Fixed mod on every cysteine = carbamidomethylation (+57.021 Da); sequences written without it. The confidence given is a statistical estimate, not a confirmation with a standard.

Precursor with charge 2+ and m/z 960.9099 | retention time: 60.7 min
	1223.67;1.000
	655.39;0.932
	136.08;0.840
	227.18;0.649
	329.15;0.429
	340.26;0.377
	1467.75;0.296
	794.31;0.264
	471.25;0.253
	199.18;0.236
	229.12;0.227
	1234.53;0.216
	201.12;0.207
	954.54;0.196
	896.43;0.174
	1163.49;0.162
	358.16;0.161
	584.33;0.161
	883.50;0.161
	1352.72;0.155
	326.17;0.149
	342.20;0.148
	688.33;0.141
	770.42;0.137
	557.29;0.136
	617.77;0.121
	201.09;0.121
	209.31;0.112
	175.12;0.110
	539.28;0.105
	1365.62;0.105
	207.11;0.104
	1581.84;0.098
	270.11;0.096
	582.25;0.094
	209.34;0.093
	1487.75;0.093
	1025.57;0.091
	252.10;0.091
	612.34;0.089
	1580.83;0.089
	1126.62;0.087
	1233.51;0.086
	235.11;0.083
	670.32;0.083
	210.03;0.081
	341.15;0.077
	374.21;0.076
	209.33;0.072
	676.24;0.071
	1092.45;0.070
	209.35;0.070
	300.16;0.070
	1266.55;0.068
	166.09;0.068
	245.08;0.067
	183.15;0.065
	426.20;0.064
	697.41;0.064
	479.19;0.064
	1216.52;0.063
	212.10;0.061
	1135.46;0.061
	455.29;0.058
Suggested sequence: EVASGLMSSDDAAEASAYF
ID confidence: 99%
Theoretical neutral mass: 1919.8095 Da
Precursor mass error: -2.2 ppm
Share of listed intensity explained: 26%
Bond coverage: 9 of 18
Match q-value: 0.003
From protein: Allophycocyanin alpha chain (apcA, Q01951)
Location: 135-153
Precursor neutral mass: 1919.805 Da
Specificity: one end was not made by the enzyme
Fragment annotation: imm(Y) = 136.08 | y1 = 166.09 | a2 = 201.12 | b2 = 229.12 | b3 = 300.16 | y2 = 329.15 | b5-H2O = 426.20 | b6-H2O = 539.28 | b6 = 557.29 | b7-H2O = 670.32 | b7 = 688.33 | b11 = 1092.45 | b12 = 1163.49 | b13-H2O = 1216.52 | b13 = 1234.53

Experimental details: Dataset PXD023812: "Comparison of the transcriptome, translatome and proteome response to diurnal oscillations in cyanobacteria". Source species: Synechocystis sp. PCC 6803 substr. GT-I. Sample conditions: strain: PCC 6803 substrain GT-I; material: cells; medium: BG-11; setting: turbidostat photobioreactor, artificial day-night light regime, 7% CO2. The proteins had been digested by trypsin. The instrument in this experiment was Q Exactive HF; ions were fragmented by HCD.